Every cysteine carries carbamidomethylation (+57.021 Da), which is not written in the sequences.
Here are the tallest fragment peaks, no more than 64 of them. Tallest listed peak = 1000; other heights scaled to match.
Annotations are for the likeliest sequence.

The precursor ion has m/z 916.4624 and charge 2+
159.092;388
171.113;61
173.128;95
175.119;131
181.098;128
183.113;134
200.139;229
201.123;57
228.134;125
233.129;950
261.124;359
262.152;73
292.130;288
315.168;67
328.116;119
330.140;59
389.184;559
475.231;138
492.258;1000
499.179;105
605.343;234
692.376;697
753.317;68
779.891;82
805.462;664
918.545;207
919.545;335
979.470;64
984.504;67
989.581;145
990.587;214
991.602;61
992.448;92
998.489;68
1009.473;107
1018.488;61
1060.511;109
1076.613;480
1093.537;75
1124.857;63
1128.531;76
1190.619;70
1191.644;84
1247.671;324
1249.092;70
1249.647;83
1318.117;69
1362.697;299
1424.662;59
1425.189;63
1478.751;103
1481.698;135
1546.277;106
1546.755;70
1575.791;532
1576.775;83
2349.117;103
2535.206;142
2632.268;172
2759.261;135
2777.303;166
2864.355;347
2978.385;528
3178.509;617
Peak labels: 175.119 [y1+] | 492.258 [y4+] | 605.343 [y5+] | 692.376 [y6+] | 805.462 [y7+] | 918.545 [y8+] | 989.581 [y9+] | 1076.613 [y10+] | 1247.671 [y12+] | 1362.697 [y13+] | 171.113 [b2+] | 475.231 [y4-NH3+] | 1009.473 [b11-H2O+] | 328.116 [internal-PDD] | 330.140 [internal-GNSA] | 499.179 [internal-PDDGN]
First choice: LGSPDDGNSALLSLPGYR [0.99]
Formula: C79H126N22O28
Theoretical neutral mass: 1830.9112 Da
Bonds covered: 11 of 17
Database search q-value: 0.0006
Source protein: Nuclear mitotic apparatus protein 1 (Numa1, E9Q7G0)
Location: 1842-1859
Organism: Mus musculus
Measured neutral mass: 1830.910 Da

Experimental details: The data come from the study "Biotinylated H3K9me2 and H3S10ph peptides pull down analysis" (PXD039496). Material from Mus musculus was analysed. Recorded for this sample: strain: EGFP-SSC cell line; material: spermatogonial stem cell lysate; treatment: H3S10ph peptide bait; time: 48 h differentiation co-culture; extract: biotin-streptavidin peptide pull-down, on-bead digest. Digestion protease: trypsin. Instrument | Orbitrap Fusion Lumos. Charge deconvolution was applied to those fragments whose charge was readable.